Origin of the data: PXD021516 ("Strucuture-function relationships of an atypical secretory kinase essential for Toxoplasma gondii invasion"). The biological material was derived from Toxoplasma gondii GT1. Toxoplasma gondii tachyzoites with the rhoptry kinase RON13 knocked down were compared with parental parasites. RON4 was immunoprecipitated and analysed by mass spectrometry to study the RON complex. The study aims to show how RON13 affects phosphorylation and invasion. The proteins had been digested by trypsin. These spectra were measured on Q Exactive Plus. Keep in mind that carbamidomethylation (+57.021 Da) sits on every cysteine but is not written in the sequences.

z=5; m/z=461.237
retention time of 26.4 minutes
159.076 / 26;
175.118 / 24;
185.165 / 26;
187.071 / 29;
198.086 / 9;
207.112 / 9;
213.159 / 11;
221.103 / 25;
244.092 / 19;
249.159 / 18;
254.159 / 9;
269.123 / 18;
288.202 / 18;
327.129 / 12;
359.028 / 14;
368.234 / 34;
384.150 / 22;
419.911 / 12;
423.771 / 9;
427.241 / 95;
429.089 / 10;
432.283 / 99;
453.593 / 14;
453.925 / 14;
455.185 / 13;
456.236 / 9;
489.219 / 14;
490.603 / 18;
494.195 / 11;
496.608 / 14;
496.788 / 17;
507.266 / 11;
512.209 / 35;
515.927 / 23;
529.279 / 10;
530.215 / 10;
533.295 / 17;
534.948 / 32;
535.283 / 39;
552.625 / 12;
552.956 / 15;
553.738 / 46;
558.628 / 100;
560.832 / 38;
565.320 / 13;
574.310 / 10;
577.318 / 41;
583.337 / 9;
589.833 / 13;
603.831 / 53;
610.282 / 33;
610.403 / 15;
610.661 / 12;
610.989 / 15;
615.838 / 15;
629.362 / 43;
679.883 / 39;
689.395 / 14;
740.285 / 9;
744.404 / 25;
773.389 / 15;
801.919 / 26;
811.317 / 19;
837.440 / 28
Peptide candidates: {"GTADGAGVADETHQEPRPPLRK": "firm"}
Chemical formula: C96H156N32O34
Calculated monoisotopic mass: 2301.1462 Da
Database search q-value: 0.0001
Residues the ladder does not order: G1-T2, A3-A6, Q14-E15, P16-R17, P18-K22
Labelled peaks: {"159.076": "b2", "187.071": "internal AD", "244.092": "internal ADG", "254.159": "internal PR", "327.129": "b4-H2O", "384.150": "b5-H2O", "419.911": "y10 3+", "423.771": "y7-NH3 2+", "432.283": "y7 2+", "453.593": "y11 3+", "453.925": "y11 3+ isotope", "455.185": "b6-H2O", "496.608": "y12 3+", "512.209": "b7-H2O", "530.215": "b7", "534.948": "y13 3+", "535.283": "y13 3+ isotope", "558.628": "y14 3+", "560.832": "y9 2+", "610.403": "y5", "610.661": "y16 3+", "629.362": "y10 2+", "679.883": "y11 2+", "744.404": "y12 2+", "801.919": "y13 2+", "837.440": "y14 2+"}